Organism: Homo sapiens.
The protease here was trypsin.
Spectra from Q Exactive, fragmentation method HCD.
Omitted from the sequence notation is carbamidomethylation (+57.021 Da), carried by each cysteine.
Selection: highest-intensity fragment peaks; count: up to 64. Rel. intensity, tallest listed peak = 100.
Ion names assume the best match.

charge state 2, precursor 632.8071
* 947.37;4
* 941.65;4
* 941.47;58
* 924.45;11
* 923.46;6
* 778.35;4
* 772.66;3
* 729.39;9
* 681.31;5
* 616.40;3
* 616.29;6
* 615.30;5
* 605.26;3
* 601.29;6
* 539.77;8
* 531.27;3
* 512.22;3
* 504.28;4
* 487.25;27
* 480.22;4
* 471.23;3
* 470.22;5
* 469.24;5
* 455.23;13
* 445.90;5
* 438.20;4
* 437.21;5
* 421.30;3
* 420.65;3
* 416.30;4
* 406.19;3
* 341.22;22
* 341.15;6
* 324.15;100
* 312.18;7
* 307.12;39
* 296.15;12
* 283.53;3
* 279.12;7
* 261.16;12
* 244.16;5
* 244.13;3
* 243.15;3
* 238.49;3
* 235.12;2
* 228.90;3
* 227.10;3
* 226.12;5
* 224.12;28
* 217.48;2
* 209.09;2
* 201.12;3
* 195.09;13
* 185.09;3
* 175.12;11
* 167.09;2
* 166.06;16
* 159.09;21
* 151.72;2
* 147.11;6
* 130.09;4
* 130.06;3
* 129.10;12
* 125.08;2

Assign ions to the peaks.
147.11: y1 +K, 261.16: y2 +N, 487.25: y4 +PE, 601.29: y5 +N, 729.39: y6 +K, 941.47: y8 +PD, 471.23: y8(2+), 539.77: y9(2+) +H, 324.15: b2 +WH, 129.10: y1-H2O, 130.09: y1-NH3, 243.15: y2-H2O, 244.13: y2-NH3, 469.24: y4-H2O, 470.22: y4-NH3, 923.46: y8-H2O, 924.45: y8-NH3, 296.15: a2, 209.09: int PE-H2O, 227.10: int PE, 235.12: int HP, 341.15: int NPE, 455.23: int PDKN, 159.09: imm(W)

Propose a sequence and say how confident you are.
WHPDKNPENK (0.99)

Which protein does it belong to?
DnaJ homolog subfamily B member 6 (DNAJB6, O75190), residues 30 to 39; the same sequence is also encoded elsewhere (other genes: 2).

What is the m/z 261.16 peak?
m/z 261.16: y2, the last 2 residues (NK), charge 1+.

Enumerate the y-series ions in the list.
y1, y2, y4, y5, y6, y8 and y9.

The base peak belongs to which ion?
m/z: 324.15 | Ion: b2 | Description: the first 2 residues (WH), charge 1+